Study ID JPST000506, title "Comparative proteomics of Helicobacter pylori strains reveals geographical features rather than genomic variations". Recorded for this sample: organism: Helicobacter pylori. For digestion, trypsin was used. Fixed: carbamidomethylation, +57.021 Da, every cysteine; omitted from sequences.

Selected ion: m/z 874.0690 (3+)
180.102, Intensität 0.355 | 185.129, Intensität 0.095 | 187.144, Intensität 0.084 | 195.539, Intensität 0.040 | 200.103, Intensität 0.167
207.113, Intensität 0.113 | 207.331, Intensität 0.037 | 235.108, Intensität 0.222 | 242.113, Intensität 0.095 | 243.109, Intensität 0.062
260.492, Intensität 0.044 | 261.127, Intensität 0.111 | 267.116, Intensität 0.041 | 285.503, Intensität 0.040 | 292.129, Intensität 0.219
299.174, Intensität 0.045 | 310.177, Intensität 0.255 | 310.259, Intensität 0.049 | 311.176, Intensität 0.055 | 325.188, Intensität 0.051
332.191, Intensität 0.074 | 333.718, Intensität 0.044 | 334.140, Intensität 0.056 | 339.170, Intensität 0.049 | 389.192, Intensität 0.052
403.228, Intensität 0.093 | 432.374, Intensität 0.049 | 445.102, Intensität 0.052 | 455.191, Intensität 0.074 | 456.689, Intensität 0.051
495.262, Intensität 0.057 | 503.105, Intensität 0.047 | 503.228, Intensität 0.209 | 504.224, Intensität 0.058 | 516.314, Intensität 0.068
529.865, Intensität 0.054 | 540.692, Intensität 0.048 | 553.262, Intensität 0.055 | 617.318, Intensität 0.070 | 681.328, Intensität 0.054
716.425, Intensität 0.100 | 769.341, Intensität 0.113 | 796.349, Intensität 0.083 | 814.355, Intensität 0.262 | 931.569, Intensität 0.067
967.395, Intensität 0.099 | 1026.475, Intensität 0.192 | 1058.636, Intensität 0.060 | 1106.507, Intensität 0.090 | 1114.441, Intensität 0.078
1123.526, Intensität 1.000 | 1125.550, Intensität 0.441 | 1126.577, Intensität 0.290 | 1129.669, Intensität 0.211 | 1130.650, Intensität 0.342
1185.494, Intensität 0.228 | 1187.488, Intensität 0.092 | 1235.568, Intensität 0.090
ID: AYYQYYDFAIAQPGSLSEQDYK (confidence 90%)
Calculated monoisotopic mass: 2619.1805 Da | Measured neutral mass: 2619.185 Da | Order not fixed by the main ion series: A1-Y2, Y3-D7, I10-Q12, G14-L16, S17-E18, Q19-D20, Y21-K22
Peaks accounted for: a2+ (207.113); b2+ (235.108); int(PGS) (242.113); y2+ (310.177); y2+ iso1 (311.176); int(FAI) (332.191); int(DFA) (334.140); int(FAIA) (403.228); int(YYQ) (455.191); y4+ (553.262); y6+ (769.341); b7+ (967.395); y9+ (1026.475); y10-NH3+ (1106.507); b8+ (1114.441); y10+ (1123.526); b9+ (1185.494)